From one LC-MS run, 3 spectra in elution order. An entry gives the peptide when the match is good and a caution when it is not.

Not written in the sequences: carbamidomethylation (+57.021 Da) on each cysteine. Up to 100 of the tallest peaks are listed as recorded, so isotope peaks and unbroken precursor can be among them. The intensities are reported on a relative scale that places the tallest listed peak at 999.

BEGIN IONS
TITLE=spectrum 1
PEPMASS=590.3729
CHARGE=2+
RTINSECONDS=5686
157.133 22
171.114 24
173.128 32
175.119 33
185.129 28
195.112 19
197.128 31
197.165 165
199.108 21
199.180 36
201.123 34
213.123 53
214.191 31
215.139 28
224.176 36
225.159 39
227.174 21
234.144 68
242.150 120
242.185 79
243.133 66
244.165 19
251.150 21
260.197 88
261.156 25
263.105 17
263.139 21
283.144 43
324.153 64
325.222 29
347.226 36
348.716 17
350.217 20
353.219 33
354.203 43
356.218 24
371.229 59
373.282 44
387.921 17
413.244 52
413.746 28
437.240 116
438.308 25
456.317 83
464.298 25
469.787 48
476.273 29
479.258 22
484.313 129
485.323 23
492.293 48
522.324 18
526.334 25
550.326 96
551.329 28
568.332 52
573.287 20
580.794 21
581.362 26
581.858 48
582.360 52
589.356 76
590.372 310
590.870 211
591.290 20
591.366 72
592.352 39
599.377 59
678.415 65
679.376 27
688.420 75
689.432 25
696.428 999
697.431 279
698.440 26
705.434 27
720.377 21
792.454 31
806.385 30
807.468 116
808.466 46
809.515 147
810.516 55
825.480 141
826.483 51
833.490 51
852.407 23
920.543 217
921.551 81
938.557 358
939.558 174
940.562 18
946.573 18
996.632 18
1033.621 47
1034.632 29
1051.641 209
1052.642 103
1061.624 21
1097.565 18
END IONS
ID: no confident match
Measured neutral mass: 1178.731 Da

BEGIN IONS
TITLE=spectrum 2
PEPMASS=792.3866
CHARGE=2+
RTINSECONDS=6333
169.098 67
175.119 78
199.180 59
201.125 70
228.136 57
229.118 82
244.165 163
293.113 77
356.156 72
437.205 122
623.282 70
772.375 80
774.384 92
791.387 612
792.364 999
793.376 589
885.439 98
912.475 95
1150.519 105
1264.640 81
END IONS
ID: unknown
Measured neutral mass: 1582.759 Da

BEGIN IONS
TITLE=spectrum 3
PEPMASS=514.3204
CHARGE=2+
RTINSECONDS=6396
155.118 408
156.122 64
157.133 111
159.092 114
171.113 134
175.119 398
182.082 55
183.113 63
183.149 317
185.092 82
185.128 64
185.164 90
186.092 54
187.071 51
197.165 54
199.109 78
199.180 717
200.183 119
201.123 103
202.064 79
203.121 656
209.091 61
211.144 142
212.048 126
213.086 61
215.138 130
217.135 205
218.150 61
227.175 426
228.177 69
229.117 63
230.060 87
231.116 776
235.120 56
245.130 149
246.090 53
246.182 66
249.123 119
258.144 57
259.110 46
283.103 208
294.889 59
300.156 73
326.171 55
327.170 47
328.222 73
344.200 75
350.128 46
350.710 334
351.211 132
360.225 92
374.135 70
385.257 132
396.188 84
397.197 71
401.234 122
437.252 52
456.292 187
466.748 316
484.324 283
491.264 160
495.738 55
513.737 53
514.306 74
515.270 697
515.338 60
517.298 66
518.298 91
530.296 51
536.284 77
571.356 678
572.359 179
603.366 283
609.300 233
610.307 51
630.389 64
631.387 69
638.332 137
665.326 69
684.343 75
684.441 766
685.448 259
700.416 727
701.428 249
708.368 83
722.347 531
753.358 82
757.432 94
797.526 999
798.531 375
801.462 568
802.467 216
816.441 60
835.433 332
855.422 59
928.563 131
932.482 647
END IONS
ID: VMILSPIVR, 0.95
Formula: C47H86N12O11S | Error: +0.3 ppm | Bond coverage: 6 of 8 | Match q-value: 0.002 | Measured neutral mass: 1026.626 Da
What each peak is: 175.119 y1 | 203.121 a2 | 231.116 b2 | 344.200 b3 | 484.324 y4 | 571.356 y5 | 572.359 y5 isotope | 684.441 y6 | 685.448 y6 isotope | 797.526 y7 | 798.531 y7 isotope | 928.563 y8
Probable second peptide in the scan: IITPFAPIR, 2+, precursor 514.32. Ions: 227.175 b2 | 328.222 b3 | 385.257 y3 | 456.292 y4 | 603.366 y5 | 700.416 y6 | 801.462 y7

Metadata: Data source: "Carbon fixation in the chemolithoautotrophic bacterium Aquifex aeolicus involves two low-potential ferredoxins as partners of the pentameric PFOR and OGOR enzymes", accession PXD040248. Sampled organism(s): Aquifex aeolicus. Sample details: strain: VF5; material: cells; medium: SME mineral medium with thiosulfate under H2/CO2; time: late exponential phase; extract: total protein extract (5% SDS), S-Trap digestion. The peptides result from digestion with trypsin. The measurements used Q Exactive as the mass spectrometer and HCD for fragmentation.